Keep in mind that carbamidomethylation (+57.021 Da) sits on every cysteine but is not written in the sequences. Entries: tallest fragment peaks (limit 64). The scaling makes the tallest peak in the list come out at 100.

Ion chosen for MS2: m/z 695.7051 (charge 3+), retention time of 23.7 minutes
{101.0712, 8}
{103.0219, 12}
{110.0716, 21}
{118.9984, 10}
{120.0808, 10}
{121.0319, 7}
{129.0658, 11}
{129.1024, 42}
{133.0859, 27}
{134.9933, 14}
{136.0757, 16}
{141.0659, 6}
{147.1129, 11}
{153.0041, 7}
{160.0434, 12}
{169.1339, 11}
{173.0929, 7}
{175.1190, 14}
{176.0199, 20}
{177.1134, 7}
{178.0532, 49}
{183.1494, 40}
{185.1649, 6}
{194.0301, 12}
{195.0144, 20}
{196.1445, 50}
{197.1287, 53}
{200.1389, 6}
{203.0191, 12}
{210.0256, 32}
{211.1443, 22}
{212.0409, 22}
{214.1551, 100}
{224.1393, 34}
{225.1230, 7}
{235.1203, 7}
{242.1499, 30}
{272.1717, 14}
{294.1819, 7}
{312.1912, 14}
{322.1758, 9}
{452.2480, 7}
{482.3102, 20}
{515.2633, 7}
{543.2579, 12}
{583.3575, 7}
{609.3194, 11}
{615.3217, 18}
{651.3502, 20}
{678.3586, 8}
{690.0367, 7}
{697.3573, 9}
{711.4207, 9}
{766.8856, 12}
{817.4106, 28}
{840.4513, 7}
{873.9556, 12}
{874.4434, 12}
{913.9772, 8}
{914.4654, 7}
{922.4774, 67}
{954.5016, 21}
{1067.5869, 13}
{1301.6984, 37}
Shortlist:
  QLPLTCAPHLNEQTPLPR: 0.99
Mass error: +4.7 ppm
Share of listed intensity explained: 52%
Bond coverage: 13 of 17
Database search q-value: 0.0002
From protein: Actin-like 11 (Actl11, Q9D5V1)
Protein positions: 672-689
Organism: Mus musculus
Interpreted peaks:
m/z 175.1190: y1
m/z 272.1717: y2
m/z 482.3102: y4
m/z 583.3575: y5
m/z 711.4207: y6
m/z 840.4513: y7
m/z 954.5016: y8
m/z 1067.5869: y9
m/z 1301.6984: y11
m/z 651.3502: y11 2+
m/z 766.8856: y13 2+
m/z 817.4106: y14 2+
m/z 873.9556: y15 2+
m/z 922.4774: y16 2+
m/z 615.3217: y16 3+
m/z 242.1499: b2
m/z 678.3586: y12-NH3 2+
m/z 224.1393: b2-H2O
m/z 225.1230: b2-NH3
m/z 322.1758: b3-NH3
m/z 101.0712: a1
m/z 214.1551: a2
m/z 183.1494: internal LP-CO
m/z 211.1443: internal LP
m/z 235.1203: internal PH
m/z 294.1819: internal PLT-H2O
m/z 312.1912: internal PLT
m/z 543.2579: internal PLTCA
m/z 110.0716: immonium H

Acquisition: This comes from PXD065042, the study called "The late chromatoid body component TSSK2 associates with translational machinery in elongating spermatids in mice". Sampled organism(s): Mus musculus. Sample details: strain: C57BL/6; material: testis lysate; treatment: anti-TSSK2 immunoprecipitation; extract: co-immunoprecipitation on Protein G beads. Digestion was done with trypsin. Mass spectrometer: Q Exactive HF. Fragmentation method: HCD.